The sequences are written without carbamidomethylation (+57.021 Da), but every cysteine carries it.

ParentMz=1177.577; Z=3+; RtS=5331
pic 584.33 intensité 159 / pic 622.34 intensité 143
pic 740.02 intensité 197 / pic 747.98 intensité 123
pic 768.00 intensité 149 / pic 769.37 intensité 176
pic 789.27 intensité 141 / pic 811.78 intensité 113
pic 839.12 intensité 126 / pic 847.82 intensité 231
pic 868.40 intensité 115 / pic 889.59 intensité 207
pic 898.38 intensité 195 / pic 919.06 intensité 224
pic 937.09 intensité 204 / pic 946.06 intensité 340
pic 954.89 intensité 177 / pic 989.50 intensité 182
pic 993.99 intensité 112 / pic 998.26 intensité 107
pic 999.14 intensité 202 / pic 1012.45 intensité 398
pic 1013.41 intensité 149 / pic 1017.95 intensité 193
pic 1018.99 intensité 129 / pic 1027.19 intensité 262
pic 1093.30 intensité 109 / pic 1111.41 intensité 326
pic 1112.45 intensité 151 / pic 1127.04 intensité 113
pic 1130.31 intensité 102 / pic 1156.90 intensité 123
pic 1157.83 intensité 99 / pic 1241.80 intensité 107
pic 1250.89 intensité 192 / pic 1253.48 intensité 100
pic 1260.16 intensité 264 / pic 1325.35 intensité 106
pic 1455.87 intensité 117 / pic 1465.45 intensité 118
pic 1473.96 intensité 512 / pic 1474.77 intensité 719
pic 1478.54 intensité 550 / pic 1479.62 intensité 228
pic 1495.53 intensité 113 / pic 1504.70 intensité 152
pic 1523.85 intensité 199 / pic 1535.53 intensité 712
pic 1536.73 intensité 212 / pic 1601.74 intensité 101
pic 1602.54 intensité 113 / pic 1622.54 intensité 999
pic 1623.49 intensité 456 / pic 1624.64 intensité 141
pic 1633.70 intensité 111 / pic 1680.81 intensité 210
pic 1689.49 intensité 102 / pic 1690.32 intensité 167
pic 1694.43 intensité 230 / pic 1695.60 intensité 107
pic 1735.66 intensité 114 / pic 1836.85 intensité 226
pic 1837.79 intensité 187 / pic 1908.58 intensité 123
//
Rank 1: CPAGVVPACHNSEDTVTISGPQAAVNEFVEQLK(+6.02) (confidence 99%)
Calculated mass: 3529.6913 Da
Intensity explained: 72%
Bond coverage: 16 of 32
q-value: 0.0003
Taxon: Mus musculus
Measured neutral mass: 3529.709 Da
Residues whose order the peaks leave open: C1-A3, G4-V5, P7-H10, N11-V16, P21-Q22, N26-E27, E30-L32
Marked peaks: 622.34 y5; 769.37 y6; 811.78 y15++; 847.82 b16++; 868.40 y16++; 898.38 y7 or b17++; 919.06 y17++; 946.06 b18-H2O++; 954.89 b18++; 998.26 b19++; 1012.45 y8; 1013.41 y8 M+1; 1017.95 b20-H2O++; 1027.19 b20++; 1093.30 y9-H2O; 1111.41 y9; 1112.45 y9 M+1; 1130.31 b22-H2O++; 1241.80 y23++; 1250.89 b25-H2O++; 1253.48 y11; 1260.16 b25++; 1473.96 y27++; 1478.54 y13; 1479.62 y13 M+1; 1495.53 b29-H2O++; 1504.70 b29++; 1523.85 y28++; 1535.53 y14; 1536.73 y14 M+1; 1601.74 y30++; 1622.54 y15; 1623.49 y15 M+1; 1680.81 b32-H2O++; 1689.49 b32++; 1694.43 b16; 1695.60 b16 M+1; 1735.66 y16; 1836.85 y17; 1837.79 y17 M+1; 1908.58 b18

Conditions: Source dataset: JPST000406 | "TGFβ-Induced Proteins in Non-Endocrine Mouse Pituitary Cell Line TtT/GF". This one is from Mus musculus. TtT/GF cells SILAC-labelled (light Arg/Lys vs 13C6 Arg/Lys); vehicle (light) mixed with TGFβ or SB431542 (heavy) samples; proteins fractionated into about 24 fractions; LC-MS/MS on LTQ Orbitrap. The sample: strain: TtT/GF; material: cultured cells; silac mix: vehicle (light) and SB431542 TGFβ receptor I inhibitor (heavy); fraction: fraction 3. The peptides result from digestion with trypsin. MS instrument: LTQ Orbitrap. The fragment scans are low resolution (about ±0.5 m/z).